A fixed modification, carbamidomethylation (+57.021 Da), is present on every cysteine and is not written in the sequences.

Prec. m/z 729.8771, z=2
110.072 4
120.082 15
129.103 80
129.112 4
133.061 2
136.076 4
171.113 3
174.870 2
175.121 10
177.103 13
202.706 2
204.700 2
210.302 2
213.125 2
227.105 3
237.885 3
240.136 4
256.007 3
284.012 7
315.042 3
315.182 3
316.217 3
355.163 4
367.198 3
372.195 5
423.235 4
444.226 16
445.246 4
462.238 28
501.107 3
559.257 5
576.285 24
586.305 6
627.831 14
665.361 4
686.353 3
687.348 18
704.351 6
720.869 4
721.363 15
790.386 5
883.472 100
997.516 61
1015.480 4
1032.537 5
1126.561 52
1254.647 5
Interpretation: GFKENPVTYTFR (prob. 0.99)
Monoisotopic mass: 1457.7303 Da
Intensity explained: 69%
Protein's organism: Homo sapiens
Observed mass: 1457.740 Da
Order not shown by the fragments: G1-F2, P6-V7, T10-F11
Peak assignments: 120.08 imm F, 136.08 imm Y, 175.12 y(1), 177.10 a(2), 315.18 b(3)-H2O, 423.24 y(3), 444.23 b(4)-H2O, 462.24 b(4), 559.26 b(5)-NH3, 576.29 b(5), 586.31 y(4), 627.83 y(10)^2, 687.35 y(5), 720.87 p-H2O^2, 721.36 p-NH3^2, 883.47 y(7), 997.52 y(8), 1126.56 y(9), 1254.65 y(10)

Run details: The biological material was derived from Homo sapiens. Fragmentation used: HCD.